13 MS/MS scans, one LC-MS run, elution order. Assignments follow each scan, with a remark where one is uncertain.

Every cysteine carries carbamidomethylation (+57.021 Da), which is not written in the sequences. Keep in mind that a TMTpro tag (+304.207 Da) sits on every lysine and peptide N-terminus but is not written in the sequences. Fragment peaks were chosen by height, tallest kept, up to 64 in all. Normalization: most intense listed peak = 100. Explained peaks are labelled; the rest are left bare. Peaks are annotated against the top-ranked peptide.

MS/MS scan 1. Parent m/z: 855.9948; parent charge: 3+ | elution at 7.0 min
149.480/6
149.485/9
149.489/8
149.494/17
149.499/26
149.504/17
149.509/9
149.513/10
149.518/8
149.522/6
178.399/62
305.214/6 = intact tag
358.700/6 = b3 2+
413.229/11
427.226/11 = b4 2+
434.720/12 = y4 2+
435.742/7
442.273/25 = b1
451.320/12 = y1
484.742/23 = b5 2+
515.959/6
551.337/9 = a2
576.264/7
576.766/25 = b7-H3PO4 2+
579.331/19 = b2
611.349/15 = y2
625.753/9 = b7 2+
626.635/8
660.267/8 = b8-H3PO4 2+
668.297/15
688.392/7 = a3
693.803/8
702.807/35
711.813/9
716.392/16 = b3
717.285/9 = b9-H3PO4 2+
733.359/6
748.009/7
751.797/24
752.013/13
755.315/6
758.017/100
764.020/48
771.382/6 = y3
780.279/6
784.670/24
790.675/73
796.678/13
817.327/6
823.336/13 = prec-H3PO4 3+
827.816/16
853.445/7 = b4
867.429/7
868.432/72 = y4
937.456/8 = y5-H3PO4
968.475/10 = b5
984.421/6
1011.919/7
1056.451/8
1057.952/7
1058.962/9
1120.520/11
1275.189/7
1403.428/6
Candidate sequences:
  HHHHDS[Phospho]DS[Phospho]NS[Phospho]PCCK (confident, 98%)
Calculated mass: 2564.9614 Da | Intensity explained: 32% | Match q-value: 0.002 | Residues the ladder does not order: S6-D7, S8-S10

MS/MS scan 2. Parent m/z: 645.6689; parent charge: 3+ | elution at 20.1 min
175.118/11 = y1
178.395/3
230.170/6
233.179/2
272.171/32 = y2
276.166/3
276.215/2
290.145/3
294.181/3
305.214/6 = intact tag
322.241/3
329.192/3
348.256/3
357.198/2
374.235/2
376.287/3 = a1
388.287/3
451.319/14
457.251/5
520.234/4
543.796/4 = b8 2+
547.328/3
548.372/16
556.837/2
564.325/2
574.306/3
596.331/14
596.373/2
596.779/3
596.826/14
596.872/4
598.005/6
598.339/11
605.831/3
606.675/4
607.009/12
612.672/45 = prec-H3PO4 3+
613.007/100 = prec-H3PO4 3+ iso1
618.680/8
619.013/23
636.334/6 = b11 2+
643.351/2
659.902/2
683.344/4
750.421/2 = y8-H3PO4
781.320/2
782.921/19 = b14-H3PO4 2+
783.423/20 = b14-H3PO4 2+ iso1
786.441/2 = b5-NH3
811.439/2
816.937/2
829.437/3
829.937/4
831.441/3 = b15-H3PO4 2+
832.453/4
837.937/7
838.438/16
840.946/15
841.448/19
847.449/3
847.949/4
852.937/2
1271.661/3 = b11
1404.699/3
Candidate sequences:
  VRGEGPGEAGGPLT[Phospho]PR with an M+1 precursor (possible, 55%)

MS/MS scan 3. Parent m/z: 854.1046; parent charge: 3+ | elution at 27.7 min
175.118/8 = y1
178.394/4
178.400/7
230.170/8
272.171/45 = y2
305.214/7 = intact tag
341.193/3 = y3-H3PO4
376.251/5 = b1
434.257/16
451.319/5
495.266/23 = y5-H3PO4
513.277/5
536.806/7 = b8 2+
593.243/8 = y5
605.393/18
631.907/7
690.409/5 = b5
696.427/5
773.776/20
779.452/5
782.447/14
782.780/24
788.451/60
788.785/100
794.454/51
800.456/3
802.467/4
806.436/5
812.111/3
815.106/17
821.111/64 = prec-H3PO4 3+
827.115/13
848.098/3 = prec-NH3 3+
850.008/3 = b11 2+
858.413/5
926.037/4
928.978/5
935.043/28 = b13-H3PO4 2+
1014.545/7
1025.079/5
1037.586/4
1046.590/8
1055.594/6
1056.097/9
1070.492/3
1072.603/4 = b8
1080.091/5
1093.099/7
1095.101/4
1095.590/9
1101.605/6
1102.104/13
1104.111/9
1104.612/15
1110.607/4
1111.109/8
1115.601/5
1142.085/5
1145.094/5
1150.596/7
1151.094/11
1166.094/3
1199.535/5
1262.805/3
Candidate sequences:
  AGLGSPERPPKTS[Phospho]PGS[Phospho]PR with an M+1 precursor (probable, 85%)
Calculated mass: 2558.2904 Da | Intensity explained: 27% | Residues the ladder does not order: G2-S5, P6-R8, P9-K11, T12-S13, P14-S16

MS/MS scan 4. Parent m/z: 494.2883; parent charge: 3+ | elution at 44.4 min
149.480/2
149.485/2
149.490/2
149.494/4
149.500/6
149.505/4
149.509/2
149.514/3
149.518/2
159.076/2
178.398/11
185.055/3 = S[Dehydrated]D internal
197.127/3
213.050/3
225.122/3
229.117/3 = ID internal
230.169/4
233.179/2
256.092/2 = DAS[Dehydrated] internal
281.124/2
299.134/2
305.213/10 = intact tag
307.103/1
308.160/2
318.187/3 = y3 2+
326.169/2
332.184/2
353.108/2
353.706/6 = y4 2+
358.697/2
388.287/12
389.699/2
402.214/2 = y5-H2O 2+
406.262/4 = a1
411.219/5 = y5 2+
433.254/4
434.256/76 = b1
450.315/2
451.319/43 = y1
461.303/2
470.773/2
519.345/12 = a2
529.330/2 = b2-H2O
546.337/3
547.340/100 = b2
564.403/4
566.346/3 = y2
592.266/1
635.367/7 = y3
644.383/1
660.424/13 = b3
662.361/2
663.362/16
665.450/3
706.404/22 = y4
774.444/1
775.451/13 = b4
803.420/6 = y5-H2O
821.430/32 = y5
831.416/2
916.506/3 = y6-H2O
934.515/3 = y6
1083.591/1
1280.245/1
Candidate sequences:
  EIIDAS[Dehydrated]DK (probable, 90%)
Calculated mass: 1479.8430 Da | Intensity explained: 74% | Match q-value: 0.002 | Residues the ladder does not order: none

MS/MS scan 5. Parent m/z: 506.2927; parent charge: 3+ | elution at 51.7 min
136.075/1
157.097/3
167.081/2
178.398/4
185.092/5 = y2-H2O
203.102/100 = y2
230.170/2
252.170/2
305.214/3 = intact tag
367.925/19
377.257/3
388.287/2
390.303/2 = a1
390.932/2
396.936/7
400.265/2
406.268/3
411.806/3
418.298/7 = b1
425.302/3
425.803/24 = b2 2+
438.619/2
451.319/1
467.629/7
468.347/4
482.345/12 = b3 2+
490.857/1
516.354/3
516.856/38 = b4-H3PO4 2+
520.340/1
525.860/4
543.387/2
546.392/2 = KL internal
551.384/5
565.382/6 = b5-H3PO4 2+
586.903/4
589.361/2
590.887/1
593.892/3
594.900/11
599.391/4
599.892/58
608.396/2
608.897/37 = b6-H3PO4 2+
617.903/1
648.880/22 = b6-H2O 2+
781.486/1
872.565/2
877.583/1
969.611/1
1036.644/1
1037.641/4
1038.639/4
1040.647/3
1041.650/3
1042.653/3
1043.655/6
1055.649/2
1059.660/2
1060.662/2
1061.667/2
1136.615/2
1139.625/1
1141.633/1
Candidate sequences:
  LKLS[Phospho]PSPS (probable, 95%)
Calculated mass: 1515.8559 Da | Intensity explained: 54% | Residues the ladder does not order: S4-S6, P7-S8

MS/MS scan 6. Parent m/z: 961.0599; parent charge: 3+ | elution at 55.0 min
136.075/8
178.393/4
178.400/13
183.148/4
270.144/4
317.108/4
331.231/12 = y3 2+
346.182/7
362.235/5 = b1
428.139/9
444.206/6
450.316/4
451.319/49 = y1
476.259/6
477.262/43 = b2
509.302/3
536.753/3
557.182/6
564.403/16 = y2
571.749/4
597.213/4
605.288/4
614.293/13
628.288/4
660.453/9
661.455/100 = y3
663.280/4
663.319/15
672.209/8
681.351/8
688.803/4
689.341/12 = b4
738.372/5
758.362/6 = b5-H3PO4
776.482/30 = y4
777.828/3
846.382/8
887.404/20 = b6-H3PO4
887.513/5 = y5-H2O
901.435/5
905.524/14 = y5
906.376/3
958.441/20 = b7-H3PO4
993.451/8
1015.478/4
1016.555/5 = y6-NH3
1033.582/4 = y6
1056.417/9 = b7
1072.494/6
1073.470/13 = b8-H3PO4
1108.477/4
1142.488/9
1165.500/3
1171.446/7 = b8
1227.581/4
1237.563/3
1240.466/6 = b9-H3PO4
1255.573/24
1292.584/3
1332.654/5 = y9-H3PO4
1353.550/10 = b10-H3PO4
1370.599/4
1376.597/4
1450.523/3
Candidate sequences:
  GDPDS[Phospho]EADS[Phospho]IDS[Phospho]DQEDPLK (confident, 99%)
Calculated mass: 2880.1526 Da | Intensity explained: 60% | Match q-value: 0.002 | Residues the ladder does not order: P3-D4, S5-A7, S9-D13

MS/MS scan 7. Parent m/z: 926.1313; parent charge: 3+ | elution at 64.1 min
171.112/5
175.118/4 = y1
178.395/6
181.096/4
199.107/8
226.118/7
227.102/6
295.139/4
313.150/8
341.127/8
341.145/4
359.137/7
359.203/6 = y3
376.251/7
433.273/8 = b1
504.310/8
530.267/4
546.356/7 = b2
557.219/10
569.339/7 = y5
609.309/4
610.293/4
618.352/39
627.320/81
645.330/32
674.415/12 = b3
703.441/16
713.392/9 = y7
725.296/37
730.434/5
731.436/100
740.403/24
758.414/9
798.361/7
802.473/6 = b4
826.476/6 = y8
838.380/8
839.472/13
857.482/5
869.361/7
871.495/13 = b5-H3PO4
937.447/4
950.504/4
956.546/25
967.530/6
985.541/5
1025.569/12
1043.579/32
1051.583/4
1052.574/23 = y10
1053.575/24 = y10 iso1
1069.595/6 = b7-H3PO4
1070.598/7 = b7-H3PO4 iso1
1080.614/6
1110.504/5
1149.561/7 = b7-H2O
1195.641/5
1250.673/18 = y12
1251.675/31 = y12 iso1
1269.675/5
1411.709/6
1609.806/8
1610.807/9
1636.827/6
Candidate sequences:
  QLQQS[Phospho]PTPTCPTPELGSPLPSR with an M+1 precursor (probable, 95%)
Calculated mass: 2774.3635 Da | Intensity explained: 24% | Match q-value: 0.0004 | Residues the ladder does not order: S5-C10, P11-T12, P13-E14, G16-S17, P18-L19, P20-S21

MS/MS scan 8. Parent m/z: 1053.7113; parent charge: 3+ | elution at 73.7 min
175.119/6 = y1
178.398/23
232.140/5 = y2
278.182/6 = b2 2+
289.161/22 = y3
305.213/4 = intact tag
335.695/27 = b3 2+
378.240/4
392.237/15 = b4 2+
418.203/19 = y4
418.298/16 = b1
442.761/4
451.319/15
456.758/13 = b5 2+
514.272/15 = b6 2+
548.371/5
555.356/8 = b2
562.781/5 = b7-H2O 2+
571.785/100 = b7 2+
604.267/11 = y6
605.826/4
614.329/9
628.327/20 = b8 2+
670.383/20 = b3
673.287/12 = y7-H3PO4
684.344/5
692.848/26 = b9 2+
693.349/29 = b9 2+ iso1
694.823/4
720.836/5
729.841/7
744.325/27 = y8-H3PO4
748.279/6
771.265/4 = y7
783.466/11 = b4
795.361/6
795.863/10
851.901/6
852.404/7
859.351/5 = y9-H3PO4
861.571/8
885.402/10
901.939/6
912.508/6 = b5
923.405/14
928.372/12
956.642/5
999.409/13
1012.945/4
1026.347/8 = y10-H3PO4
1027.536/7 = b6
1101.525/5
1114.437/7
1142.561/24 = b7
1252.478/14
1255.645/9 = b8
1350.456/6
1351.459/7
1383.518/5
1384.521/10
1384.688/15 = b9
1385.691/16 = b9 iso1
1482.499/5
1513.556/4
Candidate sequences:
  IHDLEDDLEMS[Phospho]S[Phospho]DAS[Phospho]DAS[Phospho]GEEGGR (probable, 90%)
Calculated mass: 3158.1076 Da | Intensity explained: 67% | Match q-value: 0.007 | Residues the ladder does not order: M10-A17, G19-E20

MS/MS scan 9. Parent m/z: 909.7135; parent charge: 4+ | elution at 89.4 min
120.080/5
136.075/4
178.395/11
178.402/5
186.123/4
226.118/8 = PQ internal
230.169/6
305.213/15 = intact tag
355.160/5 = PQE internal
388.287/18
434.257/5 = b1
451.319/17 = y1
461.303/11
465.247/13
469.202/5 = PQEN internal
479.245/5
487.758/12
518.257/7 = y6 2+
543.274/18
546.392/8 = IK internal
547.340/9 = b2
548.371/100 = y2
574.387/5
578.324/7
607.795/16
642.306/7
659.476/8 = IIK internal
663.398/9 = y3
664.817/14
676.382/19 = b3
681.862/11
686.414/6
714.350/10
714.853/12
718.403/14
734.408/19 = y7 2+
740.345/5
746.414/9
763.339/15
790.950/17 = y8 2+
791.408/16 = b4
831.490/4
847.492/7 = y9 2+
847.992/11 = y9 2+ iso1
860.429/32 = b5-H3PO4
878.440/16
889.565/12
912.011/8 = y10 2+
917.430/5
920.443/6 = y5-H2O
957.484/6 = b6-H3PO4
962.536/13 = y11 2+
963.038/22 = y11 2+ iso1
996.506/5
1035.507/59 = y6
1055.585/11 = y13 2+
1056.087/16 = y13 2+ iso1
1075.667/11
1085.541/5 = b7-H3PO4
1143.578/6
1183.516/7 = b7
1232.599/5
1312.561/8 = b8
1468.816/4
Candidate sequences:
  ELEDS[Phospho]PQENVSVTEIIKPCDDPK with an M+1 precursor (confident, 99%)
Calculated mass: 3633.8307 Da | Intensity explained: 61% | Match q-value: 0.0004 | Residues the ladder does not order: S5-Q7, N9-V10, S11-V12, P18-D20

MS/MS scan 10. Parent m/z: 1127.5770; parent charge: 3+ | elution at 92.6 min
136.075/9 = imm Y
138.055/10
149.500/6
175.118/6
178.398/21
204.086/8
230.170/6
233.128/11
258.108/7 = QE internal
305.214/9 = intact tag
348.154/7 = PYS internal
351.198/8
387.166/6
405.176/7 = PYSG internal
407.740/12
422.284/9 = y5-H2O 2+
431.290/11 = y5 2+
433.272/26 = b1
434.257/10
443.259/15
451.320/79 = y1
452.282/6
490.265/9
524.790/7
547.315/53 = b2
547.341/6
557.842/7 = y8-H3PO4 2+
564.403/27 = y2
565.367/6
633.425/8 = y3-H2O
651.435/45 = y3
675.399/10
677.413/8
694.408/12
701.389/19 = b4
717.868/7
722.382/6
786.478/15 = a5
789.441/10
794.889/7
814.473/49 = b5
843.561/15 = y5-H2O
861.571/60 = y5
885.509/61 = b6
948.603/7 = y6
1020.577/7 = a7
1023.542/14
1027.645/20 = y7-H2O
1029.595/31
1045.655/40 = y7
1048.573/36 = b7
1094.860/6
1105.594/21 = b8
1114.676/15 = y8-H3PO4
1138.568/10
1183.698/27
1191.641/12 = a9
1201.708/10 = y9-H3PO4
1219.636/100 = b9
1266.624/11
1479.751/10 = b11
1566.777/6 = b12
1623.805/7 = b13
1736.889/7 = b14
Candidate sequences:
  QNPGLAYGNPYSGIQESSS[Phospho]PSPLSIK with an M+1 precursor (probable, 95%)
Calculated mass: 3378.6994 Da | Intensity explained: 72% | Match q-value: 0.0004 | Residues the ladder does not order: P3-G4, P10-Y11, Q15-S19, P22-L23

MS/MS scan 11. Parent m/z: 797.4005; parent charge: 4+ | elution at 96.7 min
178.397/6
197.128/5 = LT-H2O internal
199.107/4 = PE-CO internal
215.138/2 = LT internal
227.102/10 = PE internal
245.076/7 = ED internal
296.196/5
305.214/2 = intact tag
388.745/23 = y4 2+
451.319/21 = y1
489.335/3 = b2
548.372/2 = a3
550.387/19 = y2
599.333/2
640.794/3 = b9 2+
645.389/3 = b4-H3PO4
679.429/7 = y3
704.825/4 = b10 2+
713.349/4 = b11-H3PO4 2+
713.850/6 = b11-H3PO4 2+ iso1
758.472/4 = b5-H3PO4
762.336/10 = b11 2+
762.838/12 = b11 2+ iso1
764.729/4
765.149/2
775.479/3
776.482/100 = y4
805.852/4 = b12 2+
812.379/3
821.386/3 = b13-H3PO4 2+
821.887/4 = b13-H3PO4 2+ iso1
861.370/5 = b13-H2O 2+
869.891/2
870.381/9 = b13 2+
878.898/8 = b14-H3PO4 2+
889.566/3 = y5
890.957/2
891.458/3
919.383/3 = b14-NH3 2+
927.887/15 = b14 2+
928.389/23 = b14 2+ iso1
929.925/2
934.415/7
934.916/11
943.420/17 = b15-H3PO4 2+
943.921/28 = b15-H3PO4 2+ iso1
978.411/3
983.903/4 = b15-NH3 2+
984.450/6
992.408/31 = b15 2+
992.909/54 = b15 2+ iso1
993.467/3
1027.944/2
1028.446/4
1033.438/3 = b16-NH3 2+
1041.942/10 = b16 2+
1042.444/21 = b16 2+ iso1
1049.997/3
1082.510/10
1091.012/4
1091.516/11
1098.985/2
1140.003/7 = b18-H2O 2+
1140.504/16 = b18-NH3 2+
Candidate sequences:
  ALSS[Phospho]LHGDDQDSEDEVLTIPEVK with an M+1 precursor (possible, 55%)
  ALS[Phospho]SLHGDDQDSEDEVLTIPEVK with an M+1 precursor (possible, 40%)
The fragments leave the site open.

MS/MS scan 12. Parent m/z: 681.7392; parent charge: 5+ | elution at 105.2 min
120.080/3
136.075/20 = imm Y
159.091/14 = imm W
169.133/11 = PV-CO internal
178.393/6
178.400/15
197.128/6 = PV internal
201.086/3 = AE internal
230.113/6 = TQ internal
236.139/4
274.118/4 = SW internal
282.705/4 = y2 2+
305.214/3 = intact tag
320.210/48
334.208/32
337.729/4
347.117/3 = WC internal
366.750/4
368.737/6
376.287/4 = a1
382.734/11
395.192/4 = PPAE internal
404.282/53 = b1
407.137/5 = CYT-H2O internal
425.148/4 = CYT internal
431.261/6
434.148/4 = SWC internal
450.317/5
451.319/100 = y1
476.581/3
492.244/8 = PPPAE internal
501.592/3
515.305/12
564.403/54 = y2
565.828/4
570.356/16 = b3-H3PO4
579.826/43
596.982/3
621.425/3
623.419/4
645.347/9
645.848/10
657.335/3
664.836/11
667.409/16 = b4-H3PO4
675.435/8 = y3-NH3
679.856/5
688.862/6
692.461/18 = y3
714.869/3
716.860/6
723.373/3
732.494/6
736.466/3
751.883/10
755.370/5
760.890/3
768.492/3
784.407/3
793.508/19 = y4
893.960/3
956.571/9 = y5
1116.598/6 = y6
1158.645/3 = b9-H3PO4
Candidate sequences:
  VPS[Phospho]PPPPAEMSSGPVAESWCYTQIK with an M+1 precursor (probable, 90%)
Calculated mass: 3402.6526 Da | Intensity explained: 57% | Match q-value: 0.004 | Residues the ladder does not order: P2-W19

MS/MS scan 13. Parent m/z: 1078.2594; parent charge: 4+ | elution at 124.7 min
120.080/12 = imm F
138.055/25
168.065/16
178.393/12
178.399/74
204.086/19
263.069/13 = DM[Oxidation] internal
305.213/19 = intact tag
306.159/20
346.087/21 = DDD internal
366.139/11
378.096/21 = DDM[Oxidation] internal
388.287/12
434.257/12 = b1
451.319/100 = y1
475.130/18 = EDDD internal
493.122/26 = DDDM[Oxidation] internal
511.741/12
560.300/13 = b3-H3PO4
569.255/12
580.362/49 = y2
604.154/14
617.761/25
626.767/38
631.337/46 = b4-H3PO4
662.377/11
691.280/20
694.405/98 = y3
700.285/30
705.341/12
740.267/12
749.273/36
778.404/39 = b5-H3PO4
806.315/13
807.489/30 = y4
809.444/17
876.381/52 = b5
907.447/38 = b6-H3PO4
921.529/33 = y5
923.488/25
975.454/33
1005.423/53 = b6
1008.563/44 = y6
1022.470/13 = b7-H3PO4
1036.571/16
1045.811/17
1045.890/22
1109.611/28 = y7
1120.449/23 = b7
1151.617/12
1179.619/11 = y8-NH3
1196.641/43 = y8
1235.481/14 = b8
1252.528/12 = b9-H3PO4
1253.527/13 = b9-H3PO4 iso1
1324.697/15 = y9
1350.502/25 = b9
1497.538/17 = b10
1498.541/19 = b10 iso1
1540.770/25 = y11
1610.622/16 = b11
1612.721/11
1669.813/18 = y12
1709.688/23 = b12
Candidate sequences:
  EGS[Phospho]AFEDDDM[Oxidation]LVSTTTSNLLLESEQSTSNLNEK with an M+1 precursor (probable, 95%)
Calculated mass: 4308.0013 Da | Intensity explained: 65% | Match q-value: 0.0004 | Residues the ladder does not order: G2-F5, S13-L21, S23-E24

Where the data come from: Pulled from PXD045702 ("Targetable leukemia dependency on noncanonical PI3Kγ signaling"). The sample was sourced from Homo sapiens. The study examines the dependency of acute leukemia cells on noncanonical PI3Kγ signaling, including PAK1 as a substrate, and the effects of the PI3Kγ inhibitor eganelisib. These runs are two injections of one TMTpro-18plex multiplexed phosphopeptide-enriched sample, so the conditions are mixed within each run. Sample details: extract: phosphopeptide enrichment (Fe-NTA). Peptides were generated by digestion with trypsin. MS2 spectra: HCD, acquired on Orbitrap Fusion Lumos.